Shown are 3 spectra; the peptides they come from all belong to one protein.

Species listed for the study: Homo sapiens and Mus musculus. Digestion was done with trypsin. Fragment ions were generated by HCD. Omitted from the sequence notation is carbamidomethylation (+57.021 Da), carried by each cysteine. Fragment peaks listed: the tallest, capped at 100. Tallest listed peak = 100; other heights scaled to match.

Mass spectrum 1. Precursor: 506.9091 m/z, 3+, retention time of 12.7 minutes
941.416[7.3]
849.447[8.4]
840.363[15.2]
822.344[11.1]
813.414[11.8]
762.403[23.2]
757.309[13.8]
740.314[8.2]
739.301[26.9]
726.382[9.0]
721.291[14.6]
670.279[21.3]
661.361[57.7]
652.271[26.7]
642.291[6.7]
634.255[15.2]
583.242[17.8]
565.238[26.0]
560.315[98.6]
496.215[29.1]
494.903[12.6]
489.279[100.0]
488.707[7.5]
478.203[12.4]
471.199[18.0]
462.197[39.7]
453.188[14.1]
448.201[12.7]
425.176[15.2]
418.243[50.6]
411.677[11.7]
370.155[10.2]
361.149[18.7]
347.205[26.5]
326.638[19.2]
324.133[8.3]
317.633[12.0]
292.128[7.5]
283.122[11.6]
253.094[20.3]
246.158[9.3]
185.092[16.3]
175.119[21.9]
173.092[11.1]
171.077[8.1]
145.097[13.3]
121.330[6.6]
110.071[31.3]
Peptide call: HDATASSSTTAAATAR
Probability correct: 99%
Assignments:
| m/z | ion |
|---|---|
| 110.07 | imm. H |
| 145.10 | internal AT-CO |
| 173.09 | internal AT |
| 175.12 | y1 |
| 246.16 | y2 |
| 253.09 | b2 |
| 283.12 | b6-H2O^2 |
| 292.13 | b6^2 |
| 324.13 | b3 |
| 326.64 | b7-H2O^2 |
| 347.21 | y3 |
| 370.16 | b8-H2O^2 |
| 418.24 | y4 |
| 425.18 | b4 |
| 471.20 | b10-H2O^2 |
| 478.20 | b5-H2O |
| 489.28 | y5 |
| 496.22 | b5 |
| 560.32 | y6 |
| 565.24 | b6-H2O |
| 583.24 | b6 |
| 652.27 | b7-H2O |
| 661.36 | y7 |
| 670.28 | b7 |
| 739.30 | b8-H2O |
| 757.31 | b8 |
| 762.40 | y8 |
| 840.36 | b9-H2O |
| 849.45 | y9 |

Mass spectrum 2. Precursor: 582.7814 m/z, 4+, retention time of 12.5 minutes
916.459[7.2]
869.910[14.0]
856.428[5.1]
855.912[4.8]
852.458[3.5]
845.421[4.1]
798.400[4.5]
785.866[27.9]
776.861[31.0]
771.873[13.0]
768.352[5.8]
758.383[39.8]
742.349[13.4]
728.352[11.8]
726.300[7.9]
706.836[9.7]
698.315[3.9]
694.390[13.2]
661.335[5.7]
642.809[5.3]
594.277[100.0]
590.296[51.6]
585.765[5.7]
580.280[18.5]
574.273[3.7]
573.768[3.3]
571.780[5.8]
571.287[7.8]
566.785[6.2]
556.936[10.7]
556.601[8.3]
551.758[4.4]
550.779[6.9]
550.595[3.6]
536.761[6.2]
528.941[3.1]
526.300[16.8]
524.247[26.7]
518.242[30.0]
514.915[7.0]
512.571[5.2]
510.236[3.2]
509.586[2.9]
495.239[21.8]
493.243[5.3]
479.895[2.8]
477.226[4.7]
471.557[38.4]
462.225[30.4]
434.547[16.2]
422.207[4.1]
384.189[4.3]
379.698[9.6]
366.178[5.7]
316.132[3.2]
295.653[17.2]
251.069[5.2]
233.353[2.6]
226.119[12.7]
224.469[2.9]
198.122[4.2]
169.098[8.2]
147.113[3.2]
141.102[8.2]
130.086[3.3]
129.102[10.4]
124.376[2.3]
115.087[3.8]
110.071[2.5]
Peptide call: DMGRHEARPHPQASPAPAM(+15.99)QK
Probability correct: 99%
Assignments:
| m/z | ion |
|---|---|
| 110.07 | imm. H |
| 129.10 | y1-H2O |
| 130.09 | y1-NH3 |
| 141.10 | internal PA-CO |
| 147.11 | y1 |
| 169.10 | internal PA |
| 198.12 | internal PQ-CO |
| 226.12 | internal PQ |
| 295.65 | y5^2 |
| 316.13 | internal PAM(+15.99) |
| 379.70 | y7^2 |
| 384.19 | internal PQAS |
| 422.21 | y3 |
| 471.56 | b12^3 |
| 477.23 | b8^2 |
| 493.24 | y4 |
| 495.24 | b13^3 |
| 524.25 | b14^3 |
| 526.30 | y5-CH4SO |
| 556.60 | b15^3 |
| 556.94 | b15^3 iso1 |
| 566.79 | precursor-CH4SO^4 |
| 571.29 | y11^2 |
| 580.28 | b16^3 |
| 585.77 | b10-NH3^2 |
| 590.30 | y5 |
| 594.28 | b10^2 |
| 642.81 | b11^2 |
| 661.34 | y6 |
| 694.39 | y7-CH4SO |
| 698.32 | b12-NH3^2 |
| 706.84 | b12^2 |
| 726.30 | b6 |
| 742.35 | b13^2 |
| 758.38 | y7 |
| 776.86 | b14-H2O^2 |
| 785.87 | b14^2 |
| 845.42 | y8 |
| 852.46 | y9-CH4SO |
| 869.91 | b16^2 |
| 916.46 | y9 |

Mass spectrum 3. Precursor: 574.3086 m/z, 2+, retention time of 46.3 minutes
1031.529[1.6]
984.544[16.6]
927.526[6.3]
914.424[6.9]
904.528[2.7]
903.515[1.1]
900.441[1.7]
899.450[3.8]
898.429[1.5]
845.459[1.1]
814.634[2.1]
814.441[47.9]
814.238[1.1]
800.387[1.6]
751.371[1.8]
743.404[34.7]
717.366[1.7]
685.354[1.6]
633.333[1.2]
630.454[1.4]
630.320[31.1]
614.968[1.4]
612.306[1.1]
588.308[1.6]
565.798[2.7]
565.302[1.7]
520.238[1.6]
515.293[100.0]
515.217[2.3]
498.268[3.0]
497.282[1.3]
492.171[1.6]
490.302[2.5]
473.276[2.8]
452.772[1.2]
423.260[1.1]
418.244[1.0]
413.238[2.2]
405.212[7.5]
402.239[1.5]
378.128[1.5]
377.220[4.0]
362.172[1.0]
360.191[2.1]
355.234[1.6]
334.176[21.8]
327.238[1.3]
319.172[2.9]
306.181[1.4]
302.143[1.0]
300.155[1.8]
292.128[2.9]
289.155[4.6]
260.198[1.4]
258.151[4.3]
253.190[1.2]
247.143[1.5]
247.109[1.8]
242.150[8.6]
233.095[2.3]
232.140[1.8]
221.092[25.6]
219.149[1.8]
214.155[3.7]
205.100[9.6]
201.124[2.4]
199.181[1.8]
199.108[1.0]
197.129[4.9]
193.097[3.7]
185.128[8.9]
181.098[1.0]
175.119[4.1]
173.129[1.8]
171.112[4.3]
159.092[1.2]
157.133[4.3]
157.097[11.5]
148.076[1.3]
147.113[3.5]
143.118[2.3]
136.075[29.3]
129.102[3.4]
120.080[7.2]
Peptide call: YGLALDPVSGR
Probability correct: 99%
Assignments:
| m/z | ion |
|---|---|
| 136.08 | imm. Y |
| 143.12 | internal GL-CO |
| 157.13 | internal LA-CO |
| 171.11 | internal GL |
| 175.12 | y1 |
| 185.13 | internal LA |
| 193.10 | a2 |
| 197.13 | internal PV |
| 221.09 | b2 |
| 232.14 | y2 |
| 242.15 | internal GLA |
| 258.15 | y5^2 |
| 300.16 | internal ALD |
| 302.14 | y3-NH3 |
| 306.18 | a3 |
| 319.17 | y3 |
| 334.18 | b3 |
| 355.23 | internal GLAL |
| 377.22 | a4 |
| 405.21 | b4 |
| 413.24 | internal LALD |
| 418.24 | y4 |
| 497.28 | y5-H2O |
| 498.27 | y5-NH3 |
| 515.29 | y5 |
| 565.30 | precursor-H2O^2 |
| 565.80 | precursor-NH3^2 |
| 612.31 | y6-H2O |
| 630.32 | y6 |
| 743.40 | y7 |
| 814.44 | y8 |
| 927.53 | y9 |
| 984.54 | y10 |

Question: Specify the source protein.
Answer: Protein bassoon (Bsn, O88737, Mus musculus).